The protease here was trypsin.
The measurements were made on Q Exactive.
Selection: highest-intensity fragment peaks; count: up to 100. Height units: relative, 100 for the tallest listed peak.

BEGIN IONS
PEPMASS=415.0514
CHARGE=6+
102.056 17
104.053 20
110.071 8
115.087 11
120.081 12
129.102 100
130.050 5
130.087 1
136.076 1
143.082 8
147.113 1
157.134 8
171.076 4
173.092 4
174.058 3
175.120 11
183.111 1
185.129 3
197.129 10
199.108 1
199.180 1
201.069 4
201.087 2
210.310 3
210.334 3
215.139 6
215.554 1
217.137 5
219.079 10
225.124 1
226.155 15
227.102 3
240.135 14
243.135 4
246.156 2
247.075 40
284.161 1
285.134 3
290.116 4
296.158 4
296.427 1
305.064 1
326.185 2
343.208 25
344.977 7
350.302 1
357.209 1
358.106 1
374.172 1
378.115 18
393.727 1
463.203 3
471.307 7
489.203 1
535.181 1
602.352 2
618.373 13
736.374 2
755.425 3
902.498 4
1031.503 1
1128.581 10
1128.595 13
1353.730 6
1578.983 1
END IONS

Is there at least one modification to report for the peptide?
No, nothing to report.

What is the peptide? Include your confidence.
{"MDMIELAAEKPKPEFHFKPAR": "secure, 99%"}

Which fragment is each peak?
imm(E): 102.056
imm(M): 104.053
imm(H): 110.071
imm(F): 120.081
y1: 175.120
a2: 219.079
y2: 246.156
b2: 247.075
y3-NH3: 326.185
y3: 343.208
MIE internal: 374.172
b3: 378.115
y4: 471.307
DMIE internal: 489.203
y5: 618.373
PKPEFH internal: 736.374
y6: 755.425
y7: 902.498
y9: 1128.595
y11: 1353.730

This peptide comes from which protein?
Uncharacterized ABC transporter ATP-binding protein YfmM (yfmM, O34512), residues 299 to 319.

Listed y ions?
y1, y2, y3, y4, y5, y6, y7, y9 and y11.

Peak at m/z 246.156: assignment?
That peak, m/z 246.156, is y2: the last 2 residues (AR), charge 1+.